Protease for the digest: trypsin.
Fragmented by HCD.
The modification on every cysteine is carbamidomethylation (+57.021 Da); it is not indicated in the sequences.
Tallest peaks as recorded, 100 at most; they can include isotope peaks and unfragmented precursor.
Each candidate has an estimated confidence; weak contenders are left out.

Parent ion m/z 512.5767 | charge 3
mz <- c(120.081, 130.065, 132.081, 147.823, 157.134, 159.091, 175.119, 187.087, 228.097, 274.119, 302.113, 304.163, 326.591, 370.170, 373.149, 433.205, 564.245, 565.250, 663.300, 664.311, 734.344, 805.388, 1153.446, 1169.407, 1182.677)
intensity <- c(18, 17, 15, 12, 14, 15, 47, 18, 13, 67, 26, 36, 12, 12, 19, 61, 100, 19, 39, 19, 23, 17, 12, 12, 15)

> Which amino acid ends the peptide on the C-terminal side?
R, that is, arginine.

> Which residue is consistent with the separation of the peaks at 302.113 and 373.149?
The spacing of 71.036 matches alanine (A), whose residue mass is 71.037.

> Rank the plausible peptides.
DWALSSAAAVMEER (0.99)

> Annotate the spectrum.
175.119 (y1), 304.163 (y2), 433.205 (y3), 564.245 (y4), 734.344 (y6), 805.388 (y7), 302.113 (b2), 373.149 (b3), 274.119 (a2), 159.091 (immonium W), 565.250 (y4+i)

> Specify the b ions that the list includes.
b2 and b3.